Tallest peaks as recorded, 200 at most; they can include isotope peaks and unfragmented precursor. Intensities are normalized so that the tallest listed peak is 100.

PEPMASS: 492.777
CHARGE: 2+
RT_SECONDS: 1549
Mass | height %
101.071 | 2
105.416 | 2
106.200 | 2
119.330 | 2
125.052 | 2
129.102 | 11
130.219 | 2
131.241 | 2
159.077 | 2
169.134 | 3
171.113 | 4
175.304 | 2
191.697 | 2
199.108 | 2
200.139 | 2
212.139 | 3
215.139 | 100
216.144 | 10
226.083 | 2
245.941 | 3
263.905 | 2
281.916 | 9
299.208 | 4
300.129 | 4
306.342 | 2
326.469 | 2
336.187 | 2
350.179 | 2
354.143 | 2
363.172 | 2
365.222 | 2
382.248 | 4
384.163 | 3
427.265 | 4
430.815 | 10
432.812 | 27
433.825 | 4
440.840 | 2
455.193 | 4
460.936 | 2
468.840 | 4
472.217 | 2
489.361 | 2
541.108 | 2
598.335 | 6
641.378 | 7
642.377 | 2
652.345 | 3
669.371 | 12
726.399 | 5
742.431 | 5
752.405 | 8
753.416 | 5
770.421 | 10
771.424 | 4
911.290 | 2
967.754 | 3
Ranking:
1. KAVQGGGATPV (secure)
Modifications: none
Molecular formula: C42H73N13O14
Monoisotopic mass: 983.5400 Da
Intensity explained: 55%
Bonds covered: 6 of 10
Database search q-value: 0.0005
From protein: U1 small nuclear ribonucleoprotein A (SNRPA, P09012)
Species: Homo sapiens
Annotated peaks: 215.139 = y2, 200.139 = b2, 299.208 = b3, 427.265 = b4, 598.335 = b7, 669.371 = b8, 770.421 = b9, 652.345 = b8-NH3, 752.405 = b9-H2O, 641.378 = a8, 171.113 = internal AV, 199.108 = internal TP, 300.129 = internal QGGG, 101.071 = Imm-Q, 216.144 = y2 isotope, 642.377 = a8 isotope, 771.424 = b9 isotope

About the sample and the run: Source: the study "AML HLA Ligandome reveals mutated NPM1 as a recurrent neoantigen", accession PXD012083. Species: Homo sapiens. The sample: material: peripheral blood mononuclear cells; clinical group: acute myeloid leukemia; extract: HLA-bound peptides (immunoprecipitation). Was there a digestion step? No, the peptides were measured without protease treatment. Precursors were fragmented using HCD.